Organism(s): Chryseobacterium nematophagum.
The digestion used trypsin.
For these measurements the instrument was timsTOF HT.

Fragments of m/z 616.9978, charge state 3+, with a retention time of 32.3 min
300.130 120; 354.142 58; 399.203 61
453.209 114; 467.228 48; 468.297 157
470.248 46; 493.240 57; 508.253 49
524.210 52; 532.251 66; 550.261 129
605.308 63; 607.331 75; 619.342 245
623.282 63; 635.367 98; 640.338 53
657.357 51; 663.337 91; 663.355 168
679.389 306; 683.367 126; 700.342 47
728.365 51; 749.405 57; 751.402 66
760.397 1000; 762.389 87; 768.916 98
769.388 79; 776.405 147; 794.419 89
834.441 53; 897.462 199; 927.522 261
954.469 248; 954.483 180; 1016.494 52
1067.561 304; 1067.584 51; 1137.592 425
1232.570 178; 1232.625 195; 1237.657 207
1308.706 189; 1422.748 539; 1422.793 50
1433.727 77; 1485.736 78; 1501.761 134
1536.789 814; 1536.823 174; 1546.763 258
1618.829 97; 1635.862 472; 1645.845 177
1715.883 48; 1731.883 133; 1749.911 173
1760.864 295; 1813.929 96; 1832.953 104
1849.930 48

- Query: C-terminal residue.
  R (arginine).

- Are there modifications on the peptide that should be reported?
  No modifications to list.

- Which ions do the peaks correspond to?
  493.240 is y5; 550.261 is y6 +G; 663.337 is y7 +L; 760.397 is y8 +P; 897.462 is y9 +H; 954.469 is y10 +G; 1067.561 is y11 +L; 1237.657 is y13 +VA; 619.342 is y13^2; 1308.706 is y14 +A; 683.367 is y15^2 +G; 1422.748 is y16 +G; 1536.789 is y17 +N; 1635.862 is y18 +V; 1749.911 is y19 +N; 794.419 is b18^2; 532.251 is y6-H2O; 1618.829 is y18-NH3; 1731.883 is y19-H2O; 467.228 is b5-NH3; 300.130 is internal NGGA

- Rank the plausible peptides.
    VNVNGGAVALGHPLGSSGSR, probability 0.99

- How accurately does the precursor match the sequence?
  The error is +6.1 ppm relative to the theoretical m/z of 616.9940.

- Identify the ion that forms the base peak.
  That peak, m/z 760.397, is y8: the last 8 residues (PLGSSGSR), charge 1+.

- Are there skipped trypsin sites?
  Missed cleavages: none.